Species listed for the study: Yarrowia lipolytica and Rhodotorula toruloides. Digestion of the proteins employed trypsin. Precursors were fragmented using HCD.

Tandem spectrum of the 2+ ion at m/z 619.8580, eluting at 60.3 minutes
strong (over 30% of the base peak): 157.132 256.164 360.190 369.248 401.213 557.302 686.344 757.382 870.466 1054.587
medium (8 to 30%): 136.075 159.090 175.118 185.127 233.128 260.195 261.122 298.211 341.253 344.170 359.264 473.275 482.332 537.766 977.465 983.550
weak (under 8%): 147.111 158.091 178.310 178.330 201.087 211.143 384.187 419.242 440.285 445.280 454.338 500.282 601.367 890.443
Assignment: AIALIAEGVPER (confidence 99%)
Modifications: none | Matched intensity: 71%
Fragment assignments: 175.12: y1; 401.21: y3; 500.28: y4; 557.30: y5; 686.34: y6; 757.38: y7; 870.47: y8; 983.55: y9; 1054.59: y10; 185.13: b2; 256.16: b3; 369.25: b4; 482.33: b5; 158.09: y1-NH3; 384.19: y3-NH3; 157.13: a2; 341.25: a4; 454.34: a5; 201.09: int AE; 298.21: int IAL